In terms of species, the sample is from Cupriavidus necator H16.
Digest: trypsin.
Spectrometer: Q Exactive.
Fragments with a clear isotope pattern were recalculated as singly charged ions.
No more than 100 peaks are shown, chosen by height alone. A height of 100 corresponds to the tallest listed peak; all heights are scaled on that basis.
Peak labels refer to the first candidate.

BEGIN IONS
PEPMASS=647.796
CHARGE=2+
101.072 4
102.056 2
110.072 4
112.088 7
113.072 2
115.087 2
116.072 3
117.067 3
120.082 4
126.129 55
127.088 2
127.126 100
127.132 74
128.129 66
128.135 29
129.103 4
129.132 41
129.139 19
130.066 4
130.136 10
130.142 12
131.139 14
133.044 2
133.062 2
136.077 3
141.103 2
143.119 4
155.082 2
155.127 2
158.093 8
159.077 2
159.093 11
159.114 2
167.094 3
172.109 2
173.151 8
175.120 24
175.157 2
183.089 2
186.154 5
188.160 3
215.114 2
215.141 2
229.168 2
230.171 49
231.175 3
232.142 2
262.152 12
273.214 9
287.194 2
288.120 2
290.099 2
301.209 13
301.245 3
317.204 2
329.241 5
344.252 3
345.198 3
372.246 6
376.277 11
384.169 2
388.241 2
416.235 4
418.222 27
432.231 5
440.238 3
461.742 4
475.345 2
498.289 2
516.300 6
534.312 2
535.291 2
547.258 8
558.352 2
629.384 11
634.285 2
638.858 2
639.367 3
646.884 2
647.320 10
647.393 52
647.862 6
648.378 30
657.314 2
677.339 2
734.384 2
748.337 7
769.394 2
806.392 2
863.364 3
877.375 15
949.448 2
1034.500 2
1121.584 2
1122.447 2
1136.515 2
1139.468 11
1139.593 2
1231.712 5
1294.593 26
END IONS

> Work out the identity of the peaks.
- reporter, 127.126
- reporter, 127.132
- reporter, 128.129
- reporter, 126.129
- tag ion, 230.171
- reporter, 129.132
- reporter, 128.135
- y3, 418.222
- prec, 1294.593
- y1, 175.120
- reporter, 129.139
- b7, 877.375
- reporter, 131.139
- reporter, 130.142
- W immonium, 159.093
- reporter, 130.136
- y1-NH3, 158.093
- b3, 547.258
- y7, 748.337
- R-NH3 immonium, 112.088
- b2, 432.231
- tag ion 13C, 231.175
- y8, 863.364
- b1, 317.204
- y2-NH3, 215.114
- b4, 634.285
- y2, 232.142

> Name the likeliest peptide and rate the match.
(tmt)-SDDSAGDWGR 99%

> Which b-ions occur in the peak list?
b1, b2, b3, b4 and b7.

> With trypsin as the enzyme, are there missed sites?
No, none.

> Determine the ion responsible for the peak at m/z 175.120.
m/z 175.120 is labelled y1, which refers to the last residue (R), charge 1+.

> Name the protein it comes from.
PhoH family protein (H16_A2270, Q0K9F4), residues 448 to 457.